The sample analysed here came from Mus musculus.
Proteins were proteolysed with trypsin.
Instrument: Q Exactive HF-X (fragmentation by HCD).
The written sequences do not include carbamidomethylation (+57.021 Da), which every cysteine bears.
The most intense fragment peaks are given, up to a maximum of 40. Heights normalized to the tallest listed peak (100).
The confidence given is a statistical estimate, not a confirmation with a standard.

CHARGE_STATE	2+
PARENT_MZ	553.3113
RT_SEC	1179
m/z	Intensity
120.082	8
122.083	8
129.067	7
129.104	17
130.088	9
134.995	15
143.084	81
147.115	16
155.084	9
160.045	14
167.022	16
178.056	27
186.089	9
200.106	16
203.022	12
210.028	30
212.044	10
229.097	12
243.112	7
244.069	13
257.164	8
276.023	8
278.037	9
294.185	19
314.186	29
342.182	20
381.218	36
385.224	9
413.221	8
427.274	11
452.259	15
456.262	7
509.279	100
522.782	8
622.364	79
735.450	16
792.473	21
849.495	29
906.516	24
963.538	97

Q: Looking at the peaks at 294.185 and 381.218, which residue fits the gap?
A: The peaks are 87.033 apart, matching serine (S) with residue mass 87.032.

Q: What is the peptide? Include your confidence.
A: AAGGGGLLGASFK
Conf.: highly likely
Also possible: none close

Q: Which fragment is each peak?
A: {"imm. F": 120.082, "int(AG)": 129.067, "y1-H2O": 129.104, "y1-NH3": 130.088, "b2": 143.084, "y1": 147.115, "int(AGG)": 186.089, "b3": 200.106, "int(GGGG)": 229.097, "int(AGGG)": 243.112, "y2": 294.185, "y3": 381.218, "y4": 452.259, "y5": 509.279, "y6": 622.364, "y7": 735.450, "y8": 792.473, "y9": 849.495, "y10": 906.516, "y11": 963.538}